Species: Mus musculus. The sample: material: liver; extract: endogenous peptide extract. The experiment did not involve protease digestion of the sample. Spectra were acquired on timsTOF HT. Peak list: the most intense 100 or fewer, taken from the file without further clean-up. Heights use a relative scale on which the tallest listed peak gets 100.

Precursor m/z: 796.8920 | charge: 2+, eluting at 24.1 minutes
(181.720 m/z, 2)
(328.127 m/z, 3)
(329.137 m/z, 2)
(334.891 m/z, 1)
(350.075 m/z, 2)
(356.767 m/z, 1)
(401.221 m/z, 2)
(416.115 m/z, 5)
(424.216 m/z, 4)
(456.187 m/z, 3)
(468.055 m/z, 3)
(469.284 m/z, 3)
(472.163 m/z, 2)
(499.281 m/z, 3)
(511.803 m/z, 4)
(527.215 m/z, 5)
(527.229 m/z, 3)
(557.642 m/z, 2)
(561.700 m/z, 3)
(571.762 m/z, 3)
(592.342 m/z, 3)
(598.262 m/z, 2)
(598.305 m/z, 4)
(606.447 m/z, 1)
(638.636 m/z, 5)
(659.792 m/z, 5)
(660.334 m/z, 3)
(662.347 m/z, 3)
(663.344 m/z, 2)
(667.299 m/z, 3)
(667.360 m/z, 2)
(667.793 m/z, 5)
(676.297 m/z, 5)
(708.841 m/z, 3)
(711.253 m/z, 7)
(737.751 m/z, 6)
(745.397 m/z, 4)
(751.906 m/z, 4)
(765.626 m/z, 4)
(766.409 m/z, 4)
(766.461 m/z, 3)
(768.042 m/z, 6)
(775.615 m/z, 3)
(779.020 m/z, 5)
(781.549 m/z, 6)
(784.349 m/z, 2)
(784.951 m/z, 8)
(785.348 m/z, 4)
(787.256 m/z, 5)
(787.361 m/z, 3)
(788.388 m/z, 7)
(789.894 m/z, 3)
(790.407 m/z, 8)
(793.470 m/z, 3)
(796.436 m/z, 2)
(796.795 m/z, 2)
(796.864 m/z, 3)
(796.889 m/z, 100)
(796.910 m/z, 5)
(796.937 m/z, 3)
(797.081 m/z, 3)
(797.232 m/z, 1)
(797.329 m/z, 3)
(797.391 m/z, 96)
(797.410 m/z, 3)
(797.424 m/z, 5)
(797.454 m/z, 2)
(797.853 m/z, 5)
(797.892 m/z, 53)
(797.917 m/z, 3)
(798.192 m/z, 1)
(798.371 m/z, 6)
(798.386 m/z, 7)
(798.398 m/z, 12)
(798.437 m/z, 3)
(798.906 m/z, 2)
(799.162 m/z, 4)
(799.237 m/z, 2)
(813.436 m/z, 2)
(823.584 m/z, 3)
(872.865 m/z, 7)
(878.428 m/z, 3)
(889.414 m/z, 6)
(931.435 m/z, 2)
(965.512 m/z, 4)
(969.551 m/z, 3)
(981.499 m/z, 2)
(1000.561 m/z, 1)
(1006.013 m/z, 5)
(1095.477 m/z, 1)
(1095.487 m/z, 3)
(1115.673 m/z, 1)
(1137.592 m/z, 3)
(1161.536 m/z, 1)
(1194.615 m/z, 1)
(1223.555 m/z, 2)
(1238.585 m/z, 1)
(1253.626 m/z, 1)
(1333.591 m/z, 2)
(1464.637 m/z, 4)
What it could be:
#1 KLQEYFSVAAGAGDH [0.99]
Theoretical neutral mass: 1591.7631 Da | Mass error: +4.0 ppm | Matched intensity: 27% | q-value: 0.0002 | Protein match: Inosine triphosphate pyrophosphatase (Itpa, Q9D892) | Residues: 184-198 | Organism: Mus musculus | Neutral mass: 1591.769 Da | Order not shown by the fragments: K1-L2, S7-V8, G13-H15
Matched peaks: parent(2+) 796.889 | parent-17(2+) 788.388 | y6 527.215 | y13(2+) 676.297 | y13-17(2+) 667.793 | b4 499.281 | y5 456.187 | y13-18(2+) 667.299 | y3 328.127 | b10 1137.592 | b7-18 878.428 | b5 662.347 | y10 931.435 | y9 784.349 | y12 1223.555 | y7 598.262 | y13-18 1333.591 | b5 M+1 663.344 | b11 1194.615